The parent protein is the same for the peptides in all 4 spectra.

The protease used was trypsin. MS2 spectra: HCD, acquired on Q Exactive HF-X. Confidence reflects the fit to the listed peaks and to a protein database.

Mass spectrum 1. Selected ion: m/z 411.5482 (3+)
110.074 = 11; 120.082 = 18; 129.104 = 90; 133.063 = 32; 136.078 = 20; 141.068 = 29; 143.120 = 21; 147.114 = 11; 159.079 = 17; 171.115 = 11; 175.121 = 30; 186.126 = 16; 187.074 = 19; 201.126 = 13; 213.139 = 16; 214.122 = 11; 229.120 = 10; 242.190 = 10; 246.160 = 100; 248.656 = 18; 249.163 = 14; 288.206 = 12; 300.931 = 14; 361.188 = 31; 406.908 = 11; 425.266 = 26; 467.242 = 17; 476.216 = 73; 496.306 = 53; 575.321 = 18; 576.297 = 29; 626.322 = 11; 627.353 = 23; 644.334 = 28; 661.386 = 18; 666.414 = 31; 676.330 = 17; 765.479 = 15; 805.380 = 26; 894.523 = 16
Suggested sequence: ADLKESIDDAR
Posterior probability: 99%
Lower-ranked matches: none in contention
Assignments: y(1)+ = 175.121; y(2)+ = 246.160; y(3)+ = 361.188; y(4)+ = 476.216; y(6)+ = 676.330; y(7)+ = 805.380; y(8)++ = 467.242; b(2)+ = 187.074; b(6)+ = 644.334; b(6)-H2O+ = 626.322; a(2)+ = 159.079

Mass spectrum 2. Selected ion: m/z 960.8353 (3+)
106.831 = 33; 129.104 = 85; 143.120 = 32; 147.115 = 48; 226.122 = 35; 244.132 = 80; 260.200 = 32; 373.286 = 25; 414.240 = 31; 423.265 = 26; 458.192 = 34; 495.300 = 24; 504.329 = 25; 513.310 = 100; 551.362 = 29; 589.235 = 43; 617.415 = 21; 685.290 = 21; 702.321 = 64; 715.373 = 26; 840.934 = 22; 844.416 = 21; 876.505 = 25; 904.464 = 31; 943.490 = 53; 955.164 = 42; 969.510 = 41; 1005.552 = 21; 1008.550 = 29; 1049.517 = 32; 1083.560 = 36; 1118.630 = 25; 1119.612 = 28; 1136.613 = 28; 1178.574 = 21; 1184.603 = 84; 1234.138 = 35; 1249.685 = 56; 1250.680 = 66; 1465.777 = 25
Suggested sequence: GIDKVSDEVGTVNTSELQDNIDKYLK
Posterior probability: 99%
Lower-ranked matches: none in contention
Assignments: y(1)+ = 147.115; y(2)+ = 260.200; y(3)+ = 423.265; y(4)+ = 551.362; y(8)+ = 1008.550; y(9)+ = 1136.613; y(10)+ = 1249.685; y(12)+ = 1465.777; y(14)++ = 840.934; y(17)++ = 969.510; y(19)++ = 1083.560; y(21)++ = 1184.603; y(22)++ = 1234.138; b(4)+ = 414.240; b(5)+ = 513.310; b(7)+ = 715.373; b(8)+ = 844.416; b(9)+ = 943.490; y(1)-H2O+ = 129.104; y(7)-NH3+ = 876.505; b(5)-H2O+ = 495.300; a(2)+ = 143.120; prec-NH3+++ = 955.164; internal-DK = 244.132; internal-DNID = 458.192; y(10)+ 13C = 1250.680

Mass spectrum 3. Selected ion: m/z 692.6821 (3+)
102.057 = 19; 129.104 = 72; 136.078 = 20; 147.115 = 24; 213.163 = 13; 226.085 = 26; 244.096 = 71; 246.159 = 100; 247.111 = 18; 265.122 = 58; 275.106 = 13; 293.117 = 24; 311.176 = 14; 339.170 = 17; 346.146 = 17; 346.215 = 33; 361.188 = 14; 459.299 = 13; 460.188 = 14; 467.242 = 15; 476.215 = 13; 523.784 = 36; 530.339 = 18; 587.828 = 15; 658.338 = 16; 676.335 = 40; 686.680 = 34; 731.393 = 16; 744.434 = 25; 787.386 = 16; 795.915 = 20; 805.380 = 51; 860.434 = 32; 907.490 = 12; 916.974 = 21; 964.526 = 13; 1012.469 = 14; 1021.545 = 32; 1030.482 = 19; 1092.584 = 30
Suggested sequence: ENLEETKADLKESIDDAR
Posterior probability: 99%
Lower-ranked matches: none in contention
Assignments: y(2)+ = 246.159; y(3)+ = 361.188; y(4)+ = 476.215; y(6)+ = 676.335; y(7)+ = 805.380; y(8)++ = 467.242; y(9)++ = 523.784; y(13)++ = 731.393; y(14)++ = 795.915; y(15)++ = 860.434; y(16)++ = 916.974; b(2)+ = 244.096; b(9)+ = 1030.482; b(2)-H2O+ = 226.085; b(3)-H2O+ = 339.170; b(9)-H2O+ = 1012.469; a(1)+ = 102.057; prec-H2O+++ = 686.680

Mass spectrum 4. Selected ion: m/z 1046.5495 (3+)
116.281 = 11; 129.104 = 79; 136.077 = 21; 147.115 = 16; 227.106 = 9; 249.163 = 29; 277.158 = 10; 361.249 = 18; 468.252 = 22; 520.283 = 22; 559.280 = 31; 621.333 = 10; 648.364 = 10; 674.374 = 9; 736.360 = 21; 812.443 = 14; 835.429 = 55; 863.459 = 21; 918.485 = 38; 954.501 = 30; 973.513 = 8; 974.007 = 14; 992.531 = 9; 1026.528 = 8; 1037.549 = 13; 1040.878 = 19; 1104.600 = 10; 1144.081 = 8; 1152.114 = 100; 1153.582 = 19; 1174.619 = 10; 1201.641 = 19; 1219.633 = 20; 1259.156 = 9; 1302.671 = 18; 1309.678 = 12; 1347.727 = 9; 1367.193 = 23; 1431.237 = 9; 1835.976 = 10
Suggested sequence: YLKDTDVPELQPDYLKDQLSQATDTIK
Posterior probability: 99%
Lower-ranked matches: none in contention
Assignments: y(1)+ = 147.115; y(3)+ = 361.249; y(6)+ = 648.364; y(8)+ = 863.459; y(10)+ = 1104.600; y(11)+ = 1219.633; y(12)+ = 1347.727; y(12)++ = 674.374; y(14)++ = 812.443; y(16)+ = 1835.976; y(16)++ = 918.485; y(20)++ = 1152.114; y(21)++ = 1201.641; y(22)++ = 1259.156; y(23)++ = 1309.678; y(24)++ = 1367.193; y(25)++ = 1431.237; y(25)+++ = 954.501; b(2)+ = 277.158; b(4)+ = 520.283; b(5)+ = 621.333; b(6)+ = 736.360; b(7)+ = 835.429; b(10)+ = 1174.619; b(11)+ = 1302.671; y(1)-H2O+ = 129.104; y(17)-H2O++ = 973.513; y(17)-NH3++ = 974.007; a(2)+ = 249.163; prec-NH3+++ = 1040.878; internal-PE = 227.106; internal-PELQ = 468.252; Imm-Y = 136.077

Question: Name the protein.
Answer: CAP-Gly protein (RAK27_13375, A0AAW9K871, Carnobacterium maltaromaticum).

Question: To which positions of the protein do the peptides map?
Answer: GIDKVSDEVGTVNTSELQDNIDKYLK (153-178), YLKDTDVPELQPDYLKDQLSQATDTIK (176-202), ENLEETKADLKESIDDAR (284-301), ADLKESIDDAR (291-301).

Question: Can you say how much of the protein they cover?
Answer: 68 of its 349 residues (19%).